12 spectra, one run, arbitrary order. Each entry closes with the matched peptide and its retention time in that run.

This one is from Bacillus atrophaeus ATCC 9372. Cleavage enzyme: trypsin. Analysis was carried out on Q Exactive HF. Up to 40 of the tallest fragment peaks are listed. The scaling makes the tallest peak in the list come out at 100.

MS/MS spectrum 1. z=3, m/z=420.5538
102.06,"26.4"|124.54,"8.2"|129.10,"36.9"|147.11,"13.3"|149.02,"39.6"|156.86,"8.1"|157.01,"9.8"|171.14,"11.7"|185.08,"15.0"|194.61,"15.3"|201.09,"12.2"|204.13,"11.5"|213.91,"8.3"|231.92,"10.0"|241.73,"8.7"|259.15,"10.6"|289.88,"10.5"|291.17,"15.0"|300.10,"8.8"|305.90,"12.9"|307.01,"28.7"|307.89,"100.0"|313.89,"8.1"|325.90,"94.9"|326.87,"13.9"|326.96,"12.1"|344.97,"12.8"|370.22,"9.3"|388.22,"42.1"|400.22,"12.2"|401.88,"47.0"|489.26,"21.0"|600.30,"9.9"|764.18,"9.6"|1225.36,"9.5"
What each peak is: 147.11 -> y1+, 204.13 -> y2+, 291.17 -> y3+, 388.22 -> y4+, 194.61 -> y4++, 489.26 -> y5+, 400.22 -> b4+, 129.10 -> y1-H2O+, 600.30 -> y6-H2O+, 102.06 -> imm. E
Ranked matches:
1) AKAEIEETPSGK	high, 99%
Recorded at 19.2 min

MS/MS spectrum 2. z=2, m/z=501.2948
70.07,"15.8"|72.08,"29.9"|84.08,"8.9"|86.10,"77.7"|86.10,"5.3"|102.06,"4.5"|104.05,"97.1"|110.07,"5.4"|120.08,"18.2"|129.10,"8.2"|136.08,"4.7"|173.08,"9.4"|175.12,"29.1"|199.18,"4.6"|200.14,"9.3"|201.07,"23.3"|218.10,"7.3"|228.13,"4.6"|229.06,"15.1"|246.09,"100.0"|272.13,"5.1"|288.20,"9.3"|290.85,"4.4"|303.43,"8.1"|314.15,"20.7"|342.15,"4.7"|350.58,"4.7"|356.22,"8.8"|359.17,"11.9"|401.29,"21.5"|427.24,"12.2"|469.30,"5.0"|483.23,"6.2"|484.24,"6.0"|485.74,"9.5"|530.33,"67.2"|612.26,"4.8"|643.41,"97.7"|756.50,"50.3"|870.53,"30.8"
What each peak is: 175.12 -> y1+, 288.20 -> y2+, 401.29 -> y3+, 530.33 -> y4+, 643.41 -> y5+, 756.50 -> y6+, 870.53 -> y7+, 246.09 -> b2+, 359.17 -> b3+, 229.06 -> b2-NH3+, 342.15 -> b3-NH3+, 218.10 -> a2+, 200.14 -> internal NI-CO, 228.13 -> internal NI, 356.22 -> internal ILE, 469.30 -> internal ILEL, 86.10 -> imm. L/I, 102.06 -> imm. E, 104.05 -> imm. M
Ranked matches:
1) MNILELIR	high, 99%
Recorded at 112.6 min

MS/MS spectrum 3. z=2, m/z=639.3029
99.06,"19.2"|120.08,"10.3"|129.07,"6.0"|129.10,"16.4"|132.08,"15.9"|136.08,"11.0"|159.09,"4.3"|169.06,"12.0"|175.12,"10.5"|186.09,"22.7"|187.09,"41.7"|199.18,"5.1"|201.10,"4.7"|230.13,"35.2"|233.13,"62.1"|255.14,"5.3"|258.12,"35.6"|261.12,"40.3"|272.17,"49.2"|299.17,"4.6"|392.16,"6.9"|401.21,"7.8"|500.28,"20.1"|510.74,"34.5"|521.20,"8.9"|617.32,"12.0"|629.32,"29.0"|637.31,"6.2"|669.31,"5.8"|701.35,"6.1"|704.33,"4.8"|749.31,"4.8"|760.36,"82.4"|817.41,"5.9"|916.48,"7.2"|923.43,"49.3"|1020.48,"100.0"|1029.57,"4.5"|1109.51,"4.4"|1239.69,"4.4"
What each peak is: 175.12 -> y1+, 272.17 -> y2+, 401.21 -> y3+, 500.28 -> y4+, 629.32 -> y5+, 760.36 -> y6+, 923.43 -> y7+, 1020.48 -> y8+, 510.74 -> y8++, 258.12 -> b2+, 255.14 -> y2-NH3+, 230.13 -> a2+, 233.13 -> internal PY-CO, 261.12 -> internal PY, 392.16 -> internal PYM, 521.20 -> internal PYME, 749.31 -> internal PYMEVE, 136.08 -> imm. Y, 159.09 -> imm. W
Ranked matches:
1) AWPYMEVEPR	high, 99%
Recorded at 91.2 min

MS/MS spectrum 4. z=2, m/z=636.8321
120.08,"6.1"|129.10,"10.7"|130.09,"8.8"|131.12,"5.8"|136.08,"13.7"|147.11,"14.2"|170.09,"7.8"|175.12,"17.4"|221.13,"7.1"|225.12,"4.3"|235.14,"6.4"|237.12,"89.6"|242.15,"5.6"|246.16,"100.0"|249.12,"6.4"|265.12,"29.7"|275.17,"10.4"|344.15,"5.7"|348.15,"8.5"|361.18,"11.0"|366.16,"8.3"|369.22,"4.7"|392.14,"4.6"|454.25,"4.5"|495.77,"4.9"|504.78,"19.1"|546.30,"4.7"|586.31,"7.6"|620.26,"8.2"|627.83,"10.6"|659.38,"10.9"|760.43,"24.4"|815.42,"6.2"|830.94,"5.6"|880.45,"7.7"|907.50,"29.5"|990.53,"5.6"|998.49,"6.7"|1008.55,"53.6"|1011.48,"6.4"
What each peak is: 147.11 -> y1+, 275.17 -> y3+, 546.30 -> y5+, 659.38 -> y6+, 760.43 -> y7+, 907.50 -> y8+, 454.25 -> y8++, 1008.55 -> y9+, 504.78 -> y9++, 586.31 -> y10++, 265.12 -> b2+, 366.16 -> b3+, 998.49 -> b8+, 129.10 -> y1-H2O+, 130.09 -> y1-NH3+, 990.53 -> y9-H2O+, 495.77 -> y9-H2O++, 348.15 -> b3-H2O+, 237.12 -> a2+, 627.83 -> parent-H2O++, 221.13 -> internal TF-CO, 249.12 -> internal TF, 120.08 -> imm. F, 136.08 -> imm. Y
Ranked matches:
1) TYTFTIRDGAK	high, 99%
Recorded at 52.4 min

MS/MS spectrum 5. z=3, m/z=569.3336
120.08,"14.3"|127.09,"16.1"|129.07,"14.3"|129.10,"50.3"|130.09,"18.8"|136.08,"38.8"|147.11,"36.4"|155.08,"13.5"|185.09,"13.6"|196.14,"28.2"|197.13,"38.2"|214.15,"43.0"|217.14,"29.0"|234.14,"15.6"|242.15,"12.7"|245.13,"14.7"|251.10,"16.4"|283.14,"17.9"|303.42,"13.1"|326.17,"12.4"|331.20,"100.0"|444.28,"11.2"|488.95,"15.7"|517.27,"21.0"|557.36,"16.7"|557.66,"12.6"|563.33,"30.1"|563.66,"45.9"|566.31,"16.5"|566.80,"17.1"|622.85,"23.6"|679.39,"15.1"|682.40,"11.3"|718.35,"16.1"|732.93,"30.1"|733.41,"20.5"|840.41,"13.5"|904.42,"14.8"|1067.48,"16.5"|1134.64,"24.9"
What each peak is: 147.11 -> y1+, 234.14 -> y2+, 331.20 -> y3+, 444.28 -> y4+, 557.36 -> y5+, 682.40 -> y12++, 732.93 -> y13++, 488.95 -> y13+++, 242.15 -> b2+, 129.10 -> y1-H2O+, 130.09 -> y1-NH3+, 326.17 -> b3-NH3+, 517.27 -> b9-NH3++, 566.31 -> b10-H2O++, 566.80 -> b10-NH3++, 622.85 -> b11-H2O++, 679.39 -> b12-H2O++, 214.15 -> a2+, 563.33 -> parent-H2O+++, 563.66 -> parent-NH3+++, 185.09 -> internal PS
Ranked matches:
1) QITAEKIEHVLIPSK	high, 99%
Probably mixed in: GPQIMLYDASM[Oxidation]ISHK (3+), giving 155.08 -> b2+, 283.14 -> b3+, 718.35 -> y6+, 904.42 -> y8+, 1067.48 -> y9+
Recorded at 78.8 min

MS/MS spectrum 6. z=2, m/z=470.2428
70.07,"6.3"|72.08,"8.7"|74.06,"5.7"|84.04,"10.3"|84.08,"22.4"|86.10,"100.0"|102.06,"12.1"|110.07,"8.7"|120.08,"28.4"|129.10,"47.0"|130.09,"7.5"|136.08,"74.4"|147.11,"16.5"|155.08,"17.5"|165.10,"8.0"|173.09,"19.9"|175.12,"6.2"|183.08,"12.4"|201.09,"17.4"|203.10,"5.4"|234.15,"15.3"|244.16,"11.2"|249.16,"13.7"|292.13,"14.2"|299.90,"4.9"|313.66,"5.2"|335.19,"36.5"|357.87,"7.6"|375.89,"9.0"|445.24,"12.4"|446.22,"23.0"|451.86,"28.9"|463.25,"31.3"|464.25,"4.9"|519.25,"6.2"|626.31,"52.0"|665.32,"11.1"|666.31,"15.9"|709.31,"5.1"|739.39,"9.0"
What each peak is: 147.11 -> y1+, 234.15 -> y2+, 335.19 -> y3+, 463.25 -> y4+, 626.31 -> y5+, 313.66 -> y5++, 739.39 -> y6+, 201.09 -> b2+, 129.10 -> y1-H2O+, 130.09 -> y1-NH3+, 445.24 -> y4-H2O+, 446.22 -> y4-NH3+, 183.08 -> b2-H2O+, 102.06 -> a1+, 173.09 -> a2+, 292.13 -> internal YQ, 74.06 -> imm. T, 84.04 -> imm. E-H2O, 84.08 -> imm. K-NH3, 86.10 -> imm. L/I, 136.08 -> imm. Y
Ranked matches:
1) EALYQTSK	high, 99%
Recorded at 29.4 min

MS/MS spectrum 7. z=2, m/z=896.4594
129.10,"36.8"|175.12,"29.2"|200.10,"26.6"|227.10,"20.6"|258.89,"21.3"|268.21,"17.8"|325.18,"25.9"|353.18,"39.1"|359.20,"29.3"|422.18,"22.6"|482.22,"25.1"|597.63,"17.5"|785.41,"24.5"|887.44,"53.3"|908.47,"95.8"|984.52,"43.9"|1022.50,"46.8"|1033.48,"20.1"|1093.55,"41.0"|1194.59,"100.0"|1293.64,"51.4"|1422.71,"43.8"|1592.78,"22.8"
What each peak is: 175.12 -> y1+, 422.18 -> y3+, 908.47 -> y7+, 1022.50 -> y8+, 1093.55 -> y9+, 1194.59 -> y10+, 1293.64 -> y11+, 1422.71 -> y12+, 1592.78 -> y14+, 200.10 -> b2+, 353.18 -> b4-NH3+, 482.22 -> b5-NH3+, 887.44 -> parent-H2O++
Ranked matches:
1) QAGLEVTANPYLISC[Carbamidomethyl]R	high, 99%
Recorded at 96.4 min

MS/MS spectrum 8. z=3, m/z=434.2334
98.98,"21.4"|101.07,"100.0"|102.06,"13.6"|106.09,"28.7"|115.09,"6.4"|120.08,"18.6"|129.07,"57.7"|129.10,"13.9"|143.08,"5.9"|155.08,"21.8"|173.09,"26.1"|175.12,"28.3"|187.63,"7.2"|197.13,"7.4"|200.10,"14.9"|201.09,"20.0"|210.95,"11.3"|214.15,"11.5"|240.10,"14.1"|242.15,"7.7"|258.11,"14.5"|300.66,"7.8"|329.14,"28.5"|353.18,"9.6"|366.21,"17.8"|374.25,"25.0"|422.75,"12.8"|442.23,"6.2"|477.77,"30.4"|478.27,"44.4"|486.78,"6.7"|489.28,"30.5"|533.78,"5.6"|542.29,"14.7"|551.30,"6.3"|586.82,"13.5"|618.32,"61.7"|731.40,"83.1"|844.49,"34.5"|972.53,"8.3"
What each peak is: 175.12 -> y1+, 374.25 -> y3+, 187.63 -> y3++, 489.28 -> y4+, 618.32 -> y5+, 731.40 -> y6+, 366.21 -> y6++, 844.49 -> y7+, 422.75 -> y7++, 486.78 -> y8++, 551.30 -> y9++, 586.82 -> y10++, 129.07 -> b2+, 200.10 -> b3+, 329.14 -> b4+, 300.66 -> y5-H2O++, 477.77 -> y8-H2O++, 478.27 -> y8-NH3++, 542.29 -> y9-H2O++, 101.07 -> a2+, 115.09 -> internal AA-CO, 143.08 -> internal AA, 173.09 -> internal AE-CO, 201.09 -> internal AE, 214.15 -> internal QI-CO, 240.10 -> internal EQ-H2O, 242.15 -> internal QI, 258.11 -> internal EQ, 442.23 -> internal AEQI, 102.06 -> imm. E
Ranked matches:
1) GAAEQILEDAKR	high, 99%
Recorded at 57.4 min

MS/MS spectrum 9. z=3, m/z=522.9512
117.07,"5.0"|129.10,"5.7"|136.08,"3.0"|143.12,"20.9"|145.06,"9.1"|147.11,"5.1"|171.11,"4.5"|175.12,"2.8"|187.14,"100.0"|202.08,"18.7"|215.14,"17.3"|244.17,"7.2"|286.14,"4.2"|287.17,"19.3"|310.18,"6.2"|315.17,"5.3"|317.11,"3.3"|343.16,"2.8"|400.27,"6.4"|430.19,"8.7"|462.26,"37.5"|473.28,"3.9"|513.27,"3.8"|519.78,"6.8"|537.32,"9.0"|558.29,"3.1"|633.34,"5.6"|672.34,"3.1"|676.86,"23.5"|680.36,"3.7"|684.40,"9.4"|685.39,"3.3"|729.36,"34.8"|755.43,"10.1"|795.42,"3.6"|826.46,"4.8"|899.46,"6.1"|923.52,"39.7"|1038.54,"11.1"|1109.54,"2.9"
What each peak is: 147.11 -> y1+, 244.17 -> y2+, 400.27 -> y3+, 537.32 -> y4+, 684.40 -> y5+, 755.43 -> y6+, 826.46 -> y7+, 923.52 -> y8+, 462.26 -> y8++, 1038.54 -> y9+, 519.78 -> y9++, 633.34 -> y12++, 676.86 -> y13++, 215.14 -> b2+, 129.10 -> y1-H2O+, 187.14 -> a2+, 117.07 -> internal SG-CO, 143.12 -> internal GI-CO, 145.06 -> internal SG, 171.11 -> internal GI, 202.08 -> internal SGG, 286.14 -> internal GID, 315.17 -> internal LSGG, 343.16 -> internal GGID, 680.36 -> internal PAAFHR
Ranked matches:
1) TLSGGIDPAAFHRPK	high, 99%
Recorded at 54.0 min

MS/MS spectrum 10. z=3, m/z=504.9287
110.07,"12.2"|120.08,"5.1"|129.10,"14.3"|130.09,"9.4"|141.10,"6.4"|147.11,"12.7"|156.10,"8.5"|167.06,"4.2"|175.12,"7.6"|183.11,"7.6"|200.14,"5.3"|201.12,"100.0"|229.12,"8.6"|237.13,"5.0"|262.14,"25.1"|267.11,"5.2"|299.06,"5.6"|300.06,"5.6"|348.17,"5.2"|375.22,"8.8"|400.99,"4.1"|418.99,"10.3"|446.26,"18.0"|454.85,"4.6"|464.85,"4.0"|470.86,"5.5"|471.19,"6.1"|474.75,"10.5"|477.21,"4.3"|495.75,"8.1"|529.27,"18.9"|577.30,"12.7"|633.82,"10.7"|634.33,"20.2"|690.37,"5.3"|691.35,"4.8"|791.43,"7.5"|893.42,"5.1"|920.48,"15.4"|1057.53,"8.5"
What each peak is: 147.11 -> y1+, 262.14 -> y2+, 375.22 -> y3+, 446.26 -> y4+, 577.30 -> y5+, 791.43 -> y7+, 920.48 -> y8+, 1057.53 -> y9+, 529.27 -> y9++, 229.12 -> b2+, 129.10 -> y1-H2O+, 130.09 -> y1-NH3+, 633.82 -> y11-H2O++, 634.33 -> y11-NH3++, 201.12 -> a2+, 237.13 -> internal VH, 267.11 -> internal HE, 110.07 -> imm. H
Ranked matches:
1) DIQVHETLMAIDK	high, 99%
Recorded at 81.9 min

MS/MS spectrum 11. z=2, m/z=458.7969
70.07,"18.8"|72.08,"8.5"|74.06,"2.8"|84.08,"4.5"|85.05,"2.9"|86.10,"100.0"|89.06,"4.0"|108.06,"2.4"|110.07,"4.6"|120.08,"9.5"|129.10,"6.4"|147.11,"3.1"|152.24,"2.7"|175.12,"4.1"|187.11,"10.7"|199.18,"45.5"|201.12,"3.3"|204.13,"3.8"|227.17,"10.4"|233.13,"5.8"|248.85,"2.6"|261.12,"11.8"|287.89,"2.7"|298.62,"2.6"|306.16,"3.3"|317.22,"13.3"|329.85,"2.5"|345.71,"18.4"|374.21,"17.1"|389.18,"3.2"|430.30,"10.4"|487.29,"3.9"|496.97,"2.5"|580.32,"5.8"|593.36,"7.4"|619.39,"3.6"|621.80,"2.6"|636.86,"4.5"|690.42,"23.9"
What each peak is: 147.11 -> y1+, 204.13 -> y2+, 317.22 -> y3+, 430.30 -> y4+, 593.36 -> y5+, 690.42 -> y6+, 345.71 -> y6++, 227.17 -> b2+, 487.29 -> b4+, 129.10 -> y1-H2O+, 187.11 -> y2-NH3+, 199.18 -> a2+, 233.13 -> internal PY-CO, 261.12 -> internal PY, 374.21 -> internal IPY, 70.07 -> imm. P, 84.08 -> imm. K-NH3, 86.10 -> imm. L/I
Ranked matches:
1) IIPYLLGK	high, 99%
Recorded at 93.1 min

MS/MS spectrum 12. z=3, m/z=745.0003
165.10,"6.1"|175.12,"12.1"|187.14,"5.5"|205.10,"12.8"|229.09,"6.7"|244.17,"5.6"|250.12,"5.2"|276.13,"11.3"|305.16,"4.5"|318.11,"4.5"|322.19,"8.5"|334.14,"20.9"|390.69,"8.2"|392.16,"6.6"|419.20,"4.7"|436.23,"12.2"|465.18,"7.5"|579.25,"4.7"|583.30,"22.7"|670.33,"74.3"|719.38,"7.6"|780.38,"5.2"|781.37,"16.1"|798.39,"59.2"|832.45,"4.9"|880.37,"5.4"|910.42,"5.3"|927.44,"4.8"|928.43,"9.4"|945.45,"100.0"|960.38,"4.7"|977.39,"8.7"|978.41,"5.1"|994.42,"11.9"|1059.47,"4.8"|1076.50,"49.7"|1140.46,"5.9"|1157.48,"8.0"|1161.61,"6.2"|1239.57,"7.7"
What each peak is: 175.12 -> y1+, 322.19 -> y2+, 436.23 -> y3+, 583.30 -> y4+, 670.33 -> y5+, 798.39 -> y6+, 945.45 -> y7+, 1076.50 -> y8+, 1239.57 -> y9+, 205.10 -> b2+, 334.14 -> b3+, 465.18 -> b4+, 994.42 -> b9+, 1157.48 -> b10+, 305.16 -> y2-NH3+, 419.20 -> y3-NH3+, 780.38 -> y6-H2O+, 781.37 -> y6-NH3+, 390.69 -> y6-H2O++, 927.44 -> y7-H2O+, 928.43 -> y7-NH3+, 1059.47 -> y8-NH3+, 977.39 -> b9-NH3+, 1140.46 -> b10-NH3+, 229.09 -> internal NN, 276.13 -> internal FQ, 318.11 -> internal GEM, 392.16 -> internal NNY
Ranked matches:
1) FGEMSTLNNYMFQSFNFR	high, 99%
Recorded at 117.5 min